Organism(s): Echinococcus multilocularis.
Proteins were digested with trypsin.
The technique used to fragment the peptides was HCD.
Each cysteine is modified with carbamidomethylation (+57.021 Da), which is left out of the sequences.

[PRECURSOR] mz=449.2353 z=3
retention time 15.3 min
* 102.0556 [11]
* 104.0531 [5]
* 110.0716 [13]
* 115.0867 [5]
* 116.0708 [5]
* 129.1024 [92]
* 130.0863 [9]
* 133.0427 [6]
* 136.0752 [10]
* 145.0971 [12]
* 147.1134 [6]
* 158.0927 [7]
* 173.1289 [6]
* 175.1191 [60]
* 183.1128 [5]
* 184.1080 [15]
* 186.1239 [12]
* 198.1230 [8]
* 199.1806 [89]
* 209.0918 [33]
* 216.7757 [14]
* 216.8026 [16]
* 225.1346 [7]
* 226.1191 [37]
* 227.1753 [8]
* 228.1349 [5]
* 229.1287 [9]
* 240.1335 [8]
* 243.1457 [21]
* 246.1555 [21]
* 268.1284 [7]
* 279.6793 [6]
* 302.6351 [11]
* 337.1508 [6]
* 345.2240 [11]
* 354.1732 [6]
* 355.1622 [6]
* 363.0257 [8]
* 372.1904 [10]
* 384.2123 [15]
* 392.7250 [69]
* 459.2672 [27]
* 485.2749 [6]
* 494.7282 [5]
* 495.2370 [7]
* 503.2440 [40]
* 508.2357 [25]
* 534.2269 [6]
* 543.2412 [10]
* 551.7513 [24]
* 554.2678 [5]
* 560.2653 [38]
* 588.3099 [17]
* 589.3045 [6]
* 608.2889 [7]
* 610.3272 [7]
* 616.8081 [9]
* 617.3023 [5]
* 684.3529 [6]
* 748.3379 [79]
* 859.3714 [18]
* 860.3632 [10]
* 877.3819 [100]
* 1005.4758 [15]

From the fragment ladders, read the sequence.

With m/z 449.2353 and charge 3+, the precursor has a neutral mass of 1344.684 Da.

The y ladder begins at 19.018 (water plus a proton) and is read from the C-terminus:
y1 175.1191: +156.1013 = R
y2 246.1555: +71.0364 = A
y3 345.2240: +99.0685 = V
y4 459.2672: +114.0432 = N
y5 588.3099: +129.0427 = E
y6 748.3379: +160.0280 = C(+57.02)
y7 877.3819: +129.0440 = E
y8 1005.4758: +128.0939 = K
Last y -> MH+ (whole peptide): 340.22 = a gap that this step does not resolve

Combined: [340.22 Da]KECENVAR. These steps give only the mass of each gap.

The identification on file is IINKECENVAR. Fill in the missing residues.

340.22 = IIN (calculated 340.211)
The peptide's calculated mass is 1344.682 Da.

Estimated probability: 0.99
Identified fragments: 102.0556 -> imm. E, 133.0427 -> imm. C(cam), 158.0927 -> y1-17, 175.1191 -> y1, 199.1806 -> a2, 227.1753 -> b2, 228.1349 -> int(IN), 229.1287 -> y2-17, 243.1457 -> int(NK), 246.1555 -> y2, 345.2240 -> y3, 372.1904 -> int(NKE), 459.2672 -> y4, 485.2749 -> int(INKE), 494.7282 -> y8-17^2, 503.2440 -> y8^2, 551.7513 -> y9-17^2, 560.2653 -> y9^2, 588.3099 -> y5, 608.2889 -> y10-17^2, 616.8081 -> y10^2, 748.3379 -> y6, 859.3714 -> y7-18, 860.3632 -> y7-17, 877.3819 -> y7, 1005.4758 -> y8